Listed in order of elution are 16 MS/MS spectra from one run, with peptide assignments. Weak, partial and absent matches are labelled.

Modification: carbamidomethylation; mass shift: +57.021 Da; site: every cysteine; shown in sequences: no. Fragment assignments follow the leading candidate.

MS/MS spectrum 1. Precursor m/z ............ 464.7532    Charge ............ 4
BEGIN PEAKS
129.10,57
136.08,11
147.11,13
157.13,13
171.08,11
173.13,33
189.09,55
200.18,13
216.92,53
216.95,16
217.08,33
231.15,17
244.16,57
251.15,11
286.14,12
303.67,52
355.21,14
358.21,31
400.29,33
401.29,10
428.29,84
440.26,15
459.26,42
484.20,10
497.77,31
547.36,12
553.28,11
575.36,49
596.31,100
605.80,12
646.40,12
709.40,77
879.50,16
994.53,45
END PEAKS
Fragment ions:
y1 +K	147.11
y2 +P	244.16
y3 +N	358.21
y4 +T	459.26
y5 +H	596.31
y6 +I	709.40
y6²⁺	355.21
y8 +GI	879.50
y8²⁺	440.26
y9 +D	994.53
y9²⁺	497.77
y11²⁺ +SE	605.80
b4	428.29
b5 +F	575.36
b6 +A	646.40
y1-H2O	129.10
y10-H2O²⁺	553.28
a2	200.18
a4	400.29
int(SE-CO)	189.09
int(SE)	217.08
int(IH)	251.15
int(DGI)	286.14
Proposed peptide: KVSIFASEDGIIHTNPK
Certainty: firm
Modified residues: none; Precursor mass error: -0.1 ppm; Residues the ladder does not order: K1-I4, S7-E8, G10-I11

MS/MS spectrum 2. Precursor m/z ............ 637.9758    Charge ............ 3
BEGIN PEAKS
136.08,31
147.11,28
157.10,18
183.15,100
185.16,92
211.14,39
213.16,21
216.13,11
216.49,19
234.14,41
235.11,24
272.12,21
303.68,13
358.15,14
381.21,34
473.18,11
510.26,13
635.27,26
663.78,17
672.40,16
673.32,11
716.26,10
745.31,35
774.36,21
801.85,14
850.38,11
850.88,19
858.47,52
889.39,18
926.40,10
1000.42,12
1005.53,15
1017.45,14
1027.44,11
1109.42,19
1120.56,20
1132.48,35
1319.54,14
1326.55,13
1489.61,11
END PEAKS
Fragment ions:
y1 +K	147.11
y2 +S	234.14
y3 +F	381.21
y4 +E	510.26
y5 +Y	673.32
y6 +T	774.36
y7 +D	889.39
y8 +Q	1017.45
y9 +D	1132.48
y10²⁺ +H	635.27
y11 +G	1326.55
y11²⁺	663.78
y12²⁺ +Y	745.31
y13²⁺ +I	801.85
y14²⁺ +P	850.38
b2 +VL	213.16
y2-H2O	216.13
y8-NH3	1000.42
a2	185.16
int(LP-CO)	183.15
int(LP)	211.14
int(FS)	235.11
int(YGH)	358.15
int(YGHD)	473.18
imm Y	136.08
y14²⁺ 13C	850.88
Proposed peptide: VLPIYGHDQDTYEFSK
Certainty: firm
Modified residues: none; Precursor mass error: +0.3 ppm; Residues the ladder does not order: V1-L2

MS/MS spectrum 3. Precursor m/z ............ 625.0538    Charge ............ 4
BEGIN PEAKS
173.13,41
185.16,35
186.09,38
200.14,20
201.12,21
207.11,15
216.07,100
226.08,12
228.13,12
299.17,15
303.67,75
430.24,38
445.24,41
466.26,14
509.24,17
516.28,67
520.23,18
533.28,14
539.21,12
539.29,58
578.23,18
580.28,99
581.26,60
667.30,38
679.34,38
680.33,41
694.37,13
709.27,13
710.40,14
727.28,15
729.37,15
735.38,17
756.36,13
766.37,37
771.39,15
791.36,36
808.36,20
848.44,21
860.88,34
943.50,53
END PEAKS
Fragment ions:
y5	539.29
y9	943.50
y15²⁺	729.37
b6	727.28
y16-NH3²⁺	771.39
b5-H2O	578.23
b6-H2O	709.27
Proposed peptide: MSFETMVLTGSNAANPHGLPASHK
Certainty: tentative

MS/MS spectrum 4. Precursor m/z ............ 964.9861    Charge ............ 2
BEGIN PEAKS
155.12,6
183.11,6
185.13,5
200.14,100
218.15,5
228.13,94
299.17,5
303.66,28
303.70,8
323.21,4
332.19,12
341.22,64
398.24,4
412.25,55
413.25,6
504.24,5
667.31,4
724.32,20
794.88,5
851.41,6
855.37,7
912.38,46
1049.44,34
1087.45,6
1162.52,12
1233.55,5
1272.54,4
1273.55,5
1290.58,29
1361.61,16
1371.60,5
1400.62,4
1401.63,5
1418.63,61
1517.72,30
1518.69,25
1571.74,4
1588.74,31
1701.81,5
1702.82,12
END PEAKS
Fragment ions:
y2 +AK	218.15
y3 +N	332.19
y5 +GD	504.24
y6 +Y	667.31
y7 +G	724.32
y8 +M	855.37
y9 +G	912.38
y10 +H	1049.44
y11 +L	1162.52
y12 +A	1233.55
y13 +G	1290.58
y14 +A	1361.61
y15 +G	1418.63
y16 +V	1517.72
y17 +A	1588.74
y17²⁺	794.88
y18 +I	1701.81
y18²⁺	851.41
b2 +NI	228.13
b3 +I	341.22
b4 +A	412.25
y13-NH3	1273.55
y15-H2O	1400.62
y15-NH3	1401.63
y17-NH3	1571.74
b3-H2O	323.21
a2	200.14
int(IA)	185.13
int(AVGA)	299.17
Proposed peptide: NIIAVGAGALHGMGYGDNAK
Certainty: firm
Modified residues: none; Precursor mass error: +0.1 ppm; Residues the ladder does not order: N1-I2, G16-D17, A19-K20

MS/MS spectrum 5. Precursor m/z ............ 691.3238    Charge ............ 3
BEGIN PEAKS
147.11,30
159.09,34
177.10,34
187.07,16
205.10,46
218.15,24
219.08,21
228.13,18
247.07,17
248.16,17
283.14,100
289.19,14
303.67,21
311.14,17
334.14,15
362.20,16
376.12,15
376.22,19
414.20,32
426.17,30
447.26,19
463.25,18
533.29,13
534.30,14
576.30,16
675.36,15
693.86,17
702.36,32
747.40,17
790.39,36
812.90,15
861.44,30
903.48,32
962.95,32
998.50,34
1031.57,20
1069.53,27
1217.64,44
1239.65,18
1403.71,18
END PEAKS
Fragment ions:
y1 +K	147.11
y2 +A	218.15
y3 +A	289.19
y4 +S	376.22
y5 +A	447.26
y6 +E	576.30
y7 +V	675.36
y8 +D	790.39
y9 +L	903.48
y10 +K	1031.57
y12 +GE	1217.64
y13 +W	1403.71
y13²⁺	702.36
y18²⁺	962.95
b2 +FG	205.10
b3 +E	334.14
y13-NH3²⁺	693.86
a2	177.10
int(GE)	187.07
imm W	159.09
Proposed peptide: FGEDGYWGEKLDVEASAAK
Certainty: firm
Modified residues: none; Precursor mass error: -1.9 ppm; Residues the ladder does not order: D4-Y6, G8-E9

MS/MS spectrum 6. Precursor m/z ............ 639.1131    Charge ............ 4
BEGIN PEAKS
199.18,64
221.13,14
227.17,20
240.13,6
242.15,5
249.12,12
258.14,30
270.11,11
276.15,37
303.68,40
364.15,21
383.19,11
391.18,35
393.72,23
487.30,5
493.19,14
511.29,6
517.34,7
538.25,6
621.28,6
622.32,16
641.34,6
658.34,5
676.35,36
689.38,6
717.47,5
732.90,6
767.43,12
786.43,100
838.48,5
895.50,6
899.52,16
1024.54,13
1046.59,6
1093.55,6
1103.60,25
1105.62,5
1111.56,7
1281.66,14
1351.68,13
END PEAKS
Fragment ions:
y2 +EK	276.15
y4 +LK	517.34
y6 +GD	689.38
y7 +P	786.43
y7²⁺	393.72
y8 +L	899.52
y9 +F	1046.59
y10 +G	1103.60
b2 +II	227.17
y2-H2O	258.14
a2	199.18
int(PGD)	270.11
int(LPGD)	383.19
int(PGDLK)	511.29
Proposed peptide: IILTRPAVEAGESLGFLPGDLKEK
Certainty: good
Modified residues: none; Precursor mass error: +0.7 ppm; Residues the ladder does not order: L3-L14, G19-D20, L21-K22, E23-K24

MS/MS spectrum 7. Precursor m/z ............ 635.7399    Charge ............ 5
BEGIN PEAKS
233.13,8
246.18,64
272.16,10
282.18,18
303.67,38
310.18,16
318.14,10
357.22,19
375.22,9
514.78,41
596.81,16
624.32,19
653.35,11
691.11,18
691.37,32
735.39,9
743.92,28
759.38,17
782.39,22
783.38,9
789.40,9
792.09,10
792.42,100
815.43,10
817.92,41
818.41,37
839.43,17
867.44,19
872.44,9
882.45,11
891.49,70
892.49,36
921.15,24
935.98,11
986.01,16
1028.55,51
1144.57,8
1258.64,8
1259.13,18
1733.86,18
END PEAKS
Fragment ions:
y2 +VK	246.18
y3 +E	375.22
y6 +NFV	735.39
y7 +G	792.42
y8 +V	891.49
y9 +H	1028.55
y9²⁺	514.78
y22³⁺	815.43
y25³⁺ +GPY	921.15
b12²⁺	653.35
y3-H2O	357.22
int(GPY)	318.14
Proposed peptide: NVTVGPYAHLRPNSVLEEAVHVGNFVEVK
Certainty: good
Modified residues: none; Precursor mass error: +0.3 ppm; Residues the ladder does not order: N1-V4, G5-Y7, A8-P12, N13-V20, N24-V26, V28-K29

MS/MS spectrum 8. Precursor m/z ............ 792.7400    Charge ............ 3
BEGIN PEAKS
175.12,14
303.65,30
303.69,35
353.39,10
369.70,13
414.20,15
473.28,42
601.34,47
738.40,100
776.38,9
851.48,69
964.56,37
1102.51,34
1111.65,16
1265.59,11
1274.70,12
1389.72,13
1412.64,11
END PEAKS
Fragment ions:
y1 +R	175.12
y4 +ANI	473.28
y5 +Q	601.34
y6 +H	738.40
y6²⁺	369.70
y7 +L	851.48
y8 +L	964.56
y9 +F	1111.65
y10 +Y	1274.70
y11 +D	1389.72
b10	1102.51
b12 +YF	1412.64
b4-CH4SO	414.20
Proposed peptide: KSDM(ox)PVEAIDYFLLHQANIR
Certainty: good
Modified residues: oxidation on M4; Precursor mass error: +1.6 ppm; Residues the ladder does not order: K1-I9, A17-I19

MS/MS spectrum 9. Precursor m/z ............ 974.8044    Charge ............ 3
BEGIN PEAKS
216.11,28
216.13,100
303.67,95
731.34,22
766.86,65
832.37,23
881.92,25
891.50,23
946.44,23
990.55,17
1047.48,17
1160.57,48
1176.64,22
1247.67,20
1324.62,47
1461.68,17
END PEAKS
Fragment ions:
y9	946.44
y10 +T	1047.48
y11 +L	1160.57
b12	1324.62
b13 +H	1461.68
b13²⁺	731.34
b14²⁺ +A	766.86
b15²⁺ +M	832.37
b16²⁺ +V	881.92
Proposed peptide: AGRLDYSESLMTHAMVLTGVDLDENGK
Certainty: good
Modified residues: none; Precursor mass error: +0.5 ppm; Residues the ladder does not order: A1-T12, G19-K27

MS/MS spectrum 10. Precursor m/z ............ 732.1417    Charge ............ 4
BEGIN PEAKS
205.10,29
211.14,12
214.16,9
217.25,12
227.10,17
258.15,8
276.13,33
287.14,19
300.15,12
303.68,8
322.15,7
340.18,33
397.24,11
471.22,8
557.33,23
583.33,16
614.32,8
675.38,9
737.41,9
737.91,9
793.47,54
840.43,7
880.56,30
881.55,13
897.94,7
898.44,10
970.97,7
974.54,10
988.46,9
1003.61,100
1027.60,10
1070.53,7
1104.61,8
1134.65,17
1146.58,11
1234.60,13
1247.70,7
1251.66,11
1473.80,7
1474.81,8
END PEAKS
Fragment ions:
y5	557.33
y8 +PLL	880.56
y9 +F	1027.60
b3 +SAQ	287.14
y2-H2O	258.15
Proposed peptide: SAQIIDLTHQINENSPHFPLLPALEK
Certainty: tentative

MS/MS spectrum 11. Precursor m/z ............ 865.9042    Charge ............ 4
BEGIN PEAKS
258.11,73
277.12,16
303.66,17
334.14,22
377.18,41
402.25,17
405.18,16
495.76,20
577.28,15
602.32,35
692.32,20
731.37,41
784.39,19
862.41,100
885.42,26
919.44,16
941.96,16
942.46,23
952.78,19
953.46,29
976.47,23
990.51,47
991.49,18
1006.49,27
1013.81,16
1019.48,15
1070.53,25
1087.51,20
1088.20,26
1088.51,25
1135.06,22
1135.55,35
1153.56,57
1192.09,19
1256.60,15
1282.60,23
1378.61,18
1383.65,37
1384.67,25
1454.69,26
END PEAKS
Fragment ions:
y3 +QVR	402.25
y5 +AE	602.32
y6 +E	731.37
y7 +M	862.41
y8 +K	990.51
y8²⁺	495.76
y9 +Y	1153.56
y9²⁺	577.28
y10 +E	1282.60
y11 +T	1383.65
y11²⁺	692.32
y12 +A	1454.69
y13²⁺ +L	784.39
y15²⁺ +SD	885.42
y16²⁺ +I	941.96
y17²⁺ +E	1006.49
y18²⁺ +K	1070.53
y19²⁺ +E	1135.06
y24³⁺	952.78
y25³⁺ +A	976.47
y26³⁺ +E	1019.48
y28³⁺ +GF	1087.51
b3 +AEG	258.11
b4 +F	405.18
y9-H2O	1135.55
a4	377.18
int(FE)	277.12
int(EGF)	334.14
y16²⁺ 13C	942.46
Proposed peptide: AEGFEATDEEIEKEISDLATEYKMEAEQVR
Certainty: firm
Modified residues: none; Precursor mass error: +0.0 ppm; Residues the ladder does not order: A1-E2, T7-I11, S16-D17, A26-E27, Q28-R30

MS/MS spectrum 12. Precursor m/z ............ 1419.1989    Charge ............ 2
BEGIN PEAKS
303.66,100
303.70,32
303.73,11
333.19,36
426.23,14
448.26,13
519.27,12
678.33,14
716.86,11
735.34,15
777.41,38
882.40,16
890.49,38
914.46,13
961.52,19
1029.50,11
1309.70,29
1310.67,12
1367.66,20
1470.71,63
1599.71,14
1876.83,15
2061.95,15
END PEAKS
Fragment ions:
y2 +WK	333.19
y3 +W	519.27
y5 +SE	735.34
y6 +F	882.40
y11	1470.71
y12 +E	1599.71
y14 +NY	1876.83
b4	448.26
b6 +TE	678.33
b7 +V	777.41
b8 +L	890.49
b9 +A	961.52
b12 +NYE	1367.66
int(PSLQ)	426.23
Proposed peptide: KGYVTEVLANYEPSLQYFSEWWK
Certainty: good
Modified residues: none; Precursor mass error: +3.0 ppm; Residues the ladder does not order: K1-V4, T5-E6, N10-Y11, P13-Y17, S19-E20, W22-K23

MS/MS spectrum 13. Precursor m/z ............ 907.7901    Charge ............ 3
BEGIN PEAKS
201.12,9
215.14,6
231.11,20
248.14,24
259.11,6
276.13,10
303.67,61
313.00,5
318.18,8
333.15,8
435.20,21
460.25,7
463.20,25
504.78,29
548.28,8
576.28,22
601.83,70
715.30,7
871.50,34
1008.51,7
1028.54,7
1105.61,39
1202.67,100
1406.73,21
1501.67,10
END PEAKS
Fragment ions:
y4	460.25
y9	871.50
y10²⁺ +H	504.78
y11 +P	1105.61
y12 +P	1202.67
y12²⁺	601.83
y14 +GF	1406.73
b2 +QF	276.13
b3 +G	333.15
b2-NH3	259.11
b4-NH3	463.20
b5-NH3	576.28
b13-H2O	1501.67
a2	248.14
int(GFL)	318.18
Proposed peptide: QFGFLLEAMDYGFPPHGGLALGLDR
Certainty: good
Modified residues: none; Precursor mass error: +2.3 ppm; Residues the ladder does not order: Q1-F2, F4-Y11, G12-F13, G17-L21, G22-R25

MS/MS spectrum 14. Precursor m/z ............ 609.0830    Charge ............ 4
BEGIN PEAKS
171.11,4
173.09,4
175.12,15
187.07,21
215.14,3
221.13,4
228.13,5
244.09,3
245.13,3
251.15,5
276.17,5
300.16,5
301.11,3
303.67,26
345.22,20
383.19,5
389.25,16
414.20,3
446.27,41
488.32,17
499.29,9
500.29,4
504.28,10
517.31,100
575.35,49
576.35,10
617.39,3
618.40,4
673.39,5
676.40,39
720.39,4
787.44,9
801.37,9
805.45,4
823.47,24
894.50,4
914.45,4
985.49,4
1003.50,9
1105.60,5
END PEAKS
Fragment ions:
y1 +R	175.12
y3 +GL	345.22
y4 +T	446.27
y5 +A	517.31
y7 +GV	673.39
y8 +N	787.44
b2 +GE	187.07
b3 +L	300.16
y5-H2O	499.29
y5-NH3	500.29
int(LG)	171.11
int(AT)	173.09
int(IT)	215.14
int(NL)	228.13
int(EN)	244.09
int(IH)	251.15
int(GEN)	301.11
int(LGEN)	414.20
Proposed peptide: GELGENLENLIHITINGVATGLR
Certainty: good
Modified residues: none; Precursor mass error: +0.2 ppm; Residues the ladder does not order: G1-E2, G4-I15, G17-V18, G21-L22
Probable co-eluting peptide: EADIKFDLAFTSVLTR, 3+, precursor 609.33. Ions: y2 276.17, y3 389.25, y4 488.32, y5 575.35, y6 676.40, y7 823.47, y8 894.50

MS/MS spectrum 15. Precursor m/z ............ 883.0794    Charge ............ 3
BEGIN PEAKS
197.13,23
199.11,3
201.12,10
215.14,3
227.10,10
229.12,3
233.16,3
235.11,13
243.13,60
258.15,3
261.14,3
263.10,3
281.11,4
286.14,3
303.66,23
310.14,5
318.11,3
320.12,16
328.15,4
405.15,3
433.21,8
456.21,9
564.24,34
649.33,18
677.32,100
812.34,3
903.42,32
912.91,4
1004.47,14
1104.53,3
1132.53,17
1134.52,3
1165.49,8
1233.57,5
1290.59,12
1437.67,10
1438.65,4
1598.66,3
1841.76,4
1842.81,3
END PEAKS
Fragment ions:
y2 +EL	261.14
b4	564.24
b5 +L	677.32
b7 +PE	903.42
b8 +T	1004.47
b9 +Q	1132.53
b10 +T	1233.57
b11 +G	1290.59
b12 +F	1437.67
y2-H2O	243.13
b16-NH3²⁺	912.91
a5	649.33
a9	1104.53
int(PE-CO)	199.11
int(DL-CO)	201.12
int(PE)	227.10
int(DL)	229.12
int(FS)	235.11
int(GDI)	286.14
int(PET-H2O)	310.14
int(FGD)	320.12
int(PET)	328.15
int(SMAD)	405.15
int(DLFG)	433.21
int(PETQ)	456.21
Proposed peptide: RDYELPETQTGFSMADLFGDIEL
Certainty: good
Modified residues: none; Precursor mass error: +0.2 ppm; Residues the ladder does not order: R1-E4, P6-E7, S13-I21, E22-L23

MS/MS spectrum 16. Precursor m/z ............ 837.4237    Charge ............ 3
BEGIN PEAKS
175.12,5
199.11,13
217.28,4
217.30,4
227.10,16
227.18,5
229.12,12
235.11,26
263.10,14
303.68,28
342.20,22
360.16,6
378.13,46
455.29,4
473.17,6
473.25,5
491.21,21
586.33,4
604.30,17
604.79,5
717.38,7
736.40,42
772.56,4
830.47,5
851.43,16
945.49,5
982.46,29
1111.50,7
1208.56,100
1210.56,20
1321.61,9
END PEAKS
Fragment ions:
y1 +R	175.12
y6	736.40
y7 +D	851.43
y8 +M	982.46
y9 +E	1111.50
y10 +P	1208.56
y10²⁺	604.79
b2 +DF	263.10
b3 +D	378.13
b4 +L	491.21
b5 +I	604.30
b6 +L	717.38
b7 +L	830.47
b8 +D	945.49
a2	235.11
int(PE-CO)	199.11
int(PE)	227.10
int(LI)	227.18
int(DL)	229.12
int(DLI)	342.20
int(DLM)	360.16
int(DLIL)	455.29
int(PEMD)	473.17
int(LDLM)	473.25
Proposed peptide: DFDLILLDLMLPEMDGYEVIR
Certainty: firm
Modified residues: none; Precursor mass error: +0.3 ppm; Residues the ladder does not order: D1-F2, L9-L11, G16-I20

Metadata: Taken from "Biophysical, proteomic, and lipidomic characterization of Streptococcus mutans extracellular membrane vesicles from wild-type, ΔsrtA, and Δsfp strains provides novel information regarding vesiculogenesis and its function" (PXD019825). Derived from Streptococcus mutans serotype C. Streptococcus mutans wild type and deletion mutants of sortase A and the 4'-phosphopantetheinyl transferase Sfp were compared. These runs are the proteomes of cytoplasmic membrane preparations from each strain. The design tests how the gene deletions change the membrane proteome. Recorded for this sample: material: cytoplasmic membrane; medium: Terleckyj defined medium; genotype: wild type. The proteins had been digested by trypsin. These spectra were measured on Q Exactive HF.